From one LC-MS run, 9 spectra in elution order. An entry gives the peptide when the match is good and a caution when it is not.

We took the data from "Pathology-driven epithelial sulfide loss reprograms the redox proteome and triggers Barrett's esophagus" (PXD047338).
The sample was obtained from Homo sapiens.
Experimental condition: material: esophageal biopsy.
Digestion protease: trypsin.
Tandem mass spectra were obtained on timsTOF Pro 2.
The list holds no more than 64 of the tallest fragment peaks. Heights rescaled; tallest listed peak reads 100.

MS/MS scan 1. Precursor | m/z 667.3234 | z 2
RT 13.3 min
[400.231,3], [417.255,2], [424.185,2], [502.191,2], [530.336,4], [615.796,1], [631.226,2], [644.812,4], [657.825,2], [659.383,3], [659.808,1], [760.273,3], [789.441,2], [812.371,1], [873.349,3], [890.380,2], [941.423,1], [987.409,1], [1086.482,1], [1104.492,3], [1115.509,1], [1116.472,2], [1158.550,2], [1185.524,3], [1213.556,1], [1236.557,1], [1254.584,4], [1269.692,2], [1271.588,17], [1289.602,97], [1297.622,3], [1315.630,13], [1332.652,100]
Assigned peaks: y3 +NKR = 417.255 | y4 +I = 530.336 | y5 +E = 659.383 | y6 +E[Cation:Al] = 812.371 | y7 +E = 941.423 | y8 +Y = 1104.492 | y3-NH3 = 400.231 | y8-H2O = 1086.482
Suggested sequence: TKYEEEINKR plus an aluminium ion in place of three protons (+23.958 Da), site not determined
Confidence: 40%
Other candidates: anything else (confidence 60%)

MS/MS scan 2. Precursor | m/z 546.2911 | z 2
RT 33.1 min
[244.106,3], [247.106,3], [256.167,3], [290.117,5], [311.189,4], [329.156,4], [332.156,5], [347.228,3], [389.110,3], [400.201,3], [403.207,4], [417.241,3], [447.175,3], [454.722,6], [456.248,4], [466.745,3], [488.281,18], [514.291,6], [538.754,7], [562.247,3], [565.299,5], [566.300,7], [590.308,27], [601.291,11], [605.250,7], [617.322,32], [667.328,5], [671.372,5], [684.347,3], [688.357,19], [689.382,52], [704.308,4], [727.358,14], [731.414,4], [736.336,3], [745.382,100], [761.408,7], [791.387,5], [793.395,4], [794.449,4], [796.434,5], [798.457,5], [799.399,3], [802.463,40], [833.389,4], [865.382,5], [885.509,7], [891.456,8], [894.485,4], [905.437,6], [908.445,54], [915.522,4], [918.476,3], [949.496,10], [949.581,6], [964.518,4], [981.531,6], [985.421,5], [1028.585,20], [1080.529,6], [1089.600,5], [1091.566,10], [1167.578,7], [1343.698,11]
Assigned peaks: y3 +LSK = 347.228 | y5 +N[Deamidated]Q = 590.308 | y6 +V = 689.382 | y7 +I = 802.463 | y8 +M[Oxidation] = 949.496 | b3 +AAM[Oxidation] = 290.117 | b4 +I = 403.207 | y6-H2O = 671.372 | y8-NH3++ = 466.745 | precursor-CH4SO++ = 514.291
Suggested sequence: AAM[Oxidation]IVN[Deamidated]QLSK
Confidence: 85%
Other candidates: AAM[Oxidation]IVNQ[Deamidated]LSK (confidence 15%)
Positional isomers that this scan does not fully resolve.

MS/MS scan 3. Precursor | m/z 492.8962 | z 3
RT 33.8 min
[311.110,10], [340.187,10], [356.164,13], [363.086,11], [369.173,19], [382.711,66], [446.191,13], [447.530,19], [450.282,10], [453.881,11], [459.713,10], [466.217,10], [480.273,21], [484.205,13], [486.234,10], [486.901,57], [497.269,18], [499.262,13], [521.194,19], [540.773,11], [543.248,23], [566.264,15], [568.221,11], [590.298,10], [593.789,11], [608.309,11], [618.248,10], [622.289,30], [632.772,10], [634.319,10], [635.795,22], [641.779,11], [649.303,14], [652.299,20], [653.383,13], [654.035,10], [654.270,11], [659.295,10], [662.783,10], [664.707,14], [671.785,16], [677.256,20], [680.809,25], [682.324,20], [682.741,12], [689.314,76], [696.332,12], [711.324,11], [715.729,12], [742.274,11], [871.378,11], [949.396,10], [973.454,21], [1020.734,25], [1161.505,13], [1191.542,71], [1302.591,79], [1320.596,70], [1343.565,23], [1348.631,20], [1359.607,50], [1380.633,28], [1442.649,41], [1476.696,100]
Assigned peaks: y6 = 653.383 | y10 = 1191.542 | y11 +E = 1320.596 | y12++ +G = 689.314 | b5 = 543.248 | b12 = 1302.591 | y11-NH3++ = 652.299 | y12-H2O = 1359.607 | y12-NH3++ = 680.809 | precursor-H2O+++ = 486.901 | precursor = 1476.696
Suggested sequence: VGEAWQERPGAPR with an aluminium ion in place of three protons (+23.958 Da) (unlocalised)
Confidence: 80%
Other candidates: anything else (confidence 20%)

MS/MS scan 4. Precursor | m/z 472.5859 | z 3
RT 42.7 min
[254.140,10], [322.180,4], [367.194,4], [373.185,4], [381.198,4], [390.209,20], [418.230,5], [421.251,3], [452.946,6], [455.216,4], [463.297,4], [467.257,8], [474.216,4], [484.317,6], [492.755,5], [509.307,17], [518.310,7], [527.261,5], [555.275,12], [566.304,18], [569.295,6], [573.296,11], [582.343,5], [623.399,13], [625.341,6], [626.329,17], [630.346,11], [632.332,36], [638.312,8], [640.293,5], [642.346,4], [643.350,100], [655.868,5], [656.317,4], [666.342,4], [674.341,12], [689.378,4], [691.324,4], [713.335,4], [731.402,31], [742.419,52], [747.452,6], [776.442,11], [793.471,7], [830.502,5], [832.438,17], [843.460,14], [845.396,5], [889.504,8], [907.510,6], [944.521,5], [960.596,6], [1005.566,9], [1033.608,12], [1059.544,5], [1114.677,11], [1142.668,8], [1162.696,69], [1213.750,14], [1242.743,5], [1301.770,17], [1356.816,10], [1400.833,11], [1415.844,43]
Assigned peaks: y3 +SQR = 390.209 | y6 +GT[Dehydrated]L = 643.350 | y6++ = 322.180 | y7 +V = 742.419 | y8 +T = 843.460 | y9 +T = 944.521 | y10 +D = 1059.544 | b5 = 573.296 | b6 +T = 674.341 | y3-NH3 = 373.185 | y5-NH3 = 569.295 | y6-H2O = 625.341 | y6-NH3 = 626.329 | y12-NH3++ = 642.346 | b4-NH3 = 455.216 | b5-H2O = 555.275 | b6-H2O = 656.317
Suggested sequence: DIKDTTVGT[Dehydrated]LSQR
Confidence: 85%
Other candidates: anything else (confidence 15%)

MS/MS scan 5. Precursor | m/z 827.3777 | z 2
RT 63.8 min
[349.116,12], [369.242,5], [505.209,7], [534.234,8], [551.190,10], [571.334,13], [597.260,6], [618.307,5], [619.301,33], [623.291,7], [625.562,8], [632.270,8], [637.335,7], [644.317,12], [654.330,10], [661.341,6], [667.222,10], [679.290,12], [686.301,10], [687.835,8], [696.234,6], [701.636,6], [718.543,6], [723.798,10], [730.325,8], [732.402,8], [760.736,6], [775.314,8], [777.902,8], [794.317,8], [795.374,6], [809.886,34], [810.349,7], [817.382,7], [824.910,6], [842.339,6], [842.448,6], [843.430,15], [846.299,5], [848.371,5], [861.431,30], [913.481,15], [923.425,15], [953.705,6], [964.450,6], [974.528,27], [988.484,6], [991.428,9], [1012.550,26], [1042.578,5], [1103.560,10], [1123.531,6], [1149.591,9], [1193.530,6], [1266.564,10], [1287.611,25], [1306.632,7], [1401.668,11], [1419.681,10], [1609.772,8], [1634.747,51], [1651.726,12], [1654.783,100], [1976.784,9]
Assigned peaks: y6 = 619.301 | y7 +L = 732.402 | y8 +E = 861.431 | y9 +L = 974.528 | y10 +E = 1103.560 | y13 +GGW[Oxidation] = 1419.681 | b4 = 349.116 | b5 +W[Oxidation] = 551.190 | y8-H2O = 843.430 | y11-H2O = 1287.611 | y11-H2O++ = 644.317 | y13-H2O = 1401.668 | b7-H2O = 775.314 | precursor-CH4SO++ = 795.374
Suggested sequence: M[Oxidation]SGGW[Oxidation]ELELNGTEAK
Confidence: 90%

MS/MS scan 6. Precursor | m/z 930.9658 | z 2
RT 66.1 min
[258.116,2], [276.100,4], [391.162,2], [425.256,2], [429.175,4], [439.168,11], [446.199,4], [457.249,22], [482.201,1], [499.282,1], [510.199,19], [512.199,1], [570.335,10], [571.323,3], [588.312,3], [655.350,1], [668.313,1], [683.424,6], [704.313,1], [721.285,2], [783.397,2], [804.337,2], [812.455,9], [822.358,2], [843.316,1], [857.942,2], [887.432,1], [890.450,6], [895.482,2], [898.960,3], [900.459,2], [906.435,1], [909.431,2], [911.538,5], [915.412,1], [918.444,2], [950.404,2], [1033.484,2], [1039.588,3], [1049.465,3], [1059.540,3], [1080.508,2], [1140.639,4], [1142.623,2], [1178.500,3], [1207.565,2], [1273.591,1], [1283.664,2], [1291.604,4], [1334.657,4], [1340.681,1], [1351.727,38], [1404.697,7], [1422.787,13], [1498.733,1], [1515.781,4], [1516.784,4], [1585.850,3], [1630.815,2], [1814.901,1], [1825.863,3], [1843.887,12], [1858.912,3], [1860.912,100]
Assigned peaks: y7 = 918.444
Suggested sequence: AGEGKRNQTTEMRPER selected as M+1
Confidence: 25%
Other candidates: TENPVIM[Oxidation]GLSSQN[Deamidated]GQLR (confidence 15%); anything else (confidence 60%)

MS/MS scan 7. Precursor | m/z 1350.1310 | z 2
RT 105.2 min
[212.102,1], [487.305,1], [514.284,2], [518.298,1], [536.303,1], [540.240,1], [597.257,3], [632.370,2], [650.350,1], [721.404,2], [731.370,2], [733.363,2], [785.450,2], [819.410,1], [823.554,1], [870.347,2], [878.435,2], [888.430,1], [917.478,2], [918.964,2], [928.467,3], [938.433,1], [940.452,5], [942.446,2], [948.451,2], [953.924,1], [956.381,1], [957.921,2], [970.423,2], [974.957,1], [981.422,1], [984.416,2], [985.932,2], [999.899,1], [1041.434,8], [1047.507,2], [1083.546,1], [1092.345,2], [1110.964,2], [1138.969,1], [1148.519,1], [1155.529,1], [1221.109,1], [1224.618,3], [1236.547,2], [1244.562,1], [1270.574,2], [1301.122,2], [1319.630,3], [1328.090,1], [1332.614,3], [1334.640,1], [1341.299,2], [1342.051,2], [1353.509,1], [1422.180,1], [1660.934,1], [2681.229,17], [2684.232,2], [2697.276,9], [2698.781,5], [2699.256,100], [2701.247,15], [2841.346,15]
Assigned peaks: y4 = 540.240 | y5 +G = 597.257 | y8 +NWS = 984.416 | y9 +G = 1041.434 | b7 = 731.370 | precursor = 2699.256
Suggested sequence: VISAM[Oxidation]VNSLDDN[Deamidated]GVLIGNWSGDYSR
Confidence: 30%
Other candidates: VISAM[Oxidation]VNSLDDNGVLIGNWSGDYSR selected as M+1 (confidence 15%); anything else (confidence 55%)

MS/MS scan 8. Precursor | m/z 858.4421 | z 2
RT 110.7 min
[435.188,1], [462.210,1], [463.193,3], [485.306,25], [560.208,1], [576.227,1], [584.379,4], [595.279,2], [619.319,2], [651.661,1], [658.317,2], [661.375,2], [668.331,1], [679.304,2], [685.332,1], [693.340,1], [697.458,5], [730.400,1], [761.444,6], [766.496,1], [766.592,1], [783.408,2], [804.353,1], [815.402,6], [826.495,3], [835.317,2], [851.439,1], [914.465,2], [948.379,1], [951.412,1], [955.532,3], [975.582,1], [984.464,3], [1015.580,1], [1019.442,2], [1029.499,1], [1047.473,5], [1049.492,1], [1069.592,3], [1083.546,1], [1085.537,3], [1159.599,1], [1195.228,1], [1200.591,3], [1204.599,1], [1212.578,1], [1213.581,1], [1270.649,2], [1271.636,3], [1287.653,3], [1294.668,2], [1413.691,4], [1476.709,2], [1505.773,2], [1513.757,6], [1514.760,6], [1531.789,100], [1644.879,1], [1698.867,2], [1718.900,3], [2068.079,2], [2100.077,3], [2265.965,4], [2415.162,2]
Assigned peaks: y4 = 485.306 | y5 +V = 584.379 | y6 +I = 697.458 | y7 +E = 826.495 | y8 +E = 955.532 | y9 +N = 1069.592 | y10 +W[Dioxidation] = 1287.653 | y12 +PF = 1531.789 | y13 +L = 1644.879 | b8 = 1019.442 | y10-NH3 = 1270.649 | y12-H2O = 1513.757 | y12-NH3 = 1514.760 | b10-H2O = 1213.581 | PFW[Dioxidation] internal = 463.193 | PFW[Dioxidation]NEE internal = 835.317
Suggested sequence: ALPFW[Dioxidation]NEEIVPQIK
Confidence: 90%

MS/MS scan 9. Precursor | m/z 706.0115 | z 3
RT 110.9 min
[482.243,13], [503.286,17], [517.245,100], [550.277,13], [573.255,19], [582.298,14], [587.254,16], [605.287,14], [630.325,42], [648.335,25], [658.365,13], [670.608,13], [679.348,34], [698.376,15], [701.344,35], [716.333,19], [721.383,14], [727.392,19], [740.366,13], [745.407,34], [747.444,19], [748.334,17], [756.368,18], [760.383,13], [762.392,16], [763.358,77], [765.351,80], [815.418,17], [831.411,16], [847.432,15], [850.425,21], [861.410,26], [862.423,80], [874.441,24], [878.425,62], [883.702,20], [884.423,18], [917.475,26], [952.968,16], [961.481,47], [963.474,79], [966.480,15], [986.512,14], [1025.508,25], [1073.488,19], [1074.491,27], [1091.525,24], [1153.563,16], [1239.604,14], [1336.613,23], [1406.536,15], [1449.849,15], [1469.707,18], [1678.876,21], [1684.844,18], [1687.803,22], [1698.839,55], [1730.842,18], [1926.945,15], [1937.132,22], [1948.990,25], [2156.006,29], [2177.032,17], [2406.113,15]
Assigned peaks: y5 = 648.335 | y6 +D = 763.358 | y7 +V = 862.423 | y8 +T = 963.474 | y8++ = 482.243 | y9 +Q = 1091.525 | b7 = 765.351 | b8 +I = 878.425 | b9 +F = 1025.508 | b10 +Q = 1153.563 | y4-H2O = 517.245 | y5-H2O = 630.325 | y9-NH3 = 1074.491 | b8-NH3 = 861.410 | a8 = 850.425
Suggested sequence: YGINTTDIFQTVDLW[Oxidation]EGK
Confidence: 30%
Other candidates: anything else (confidence 70%)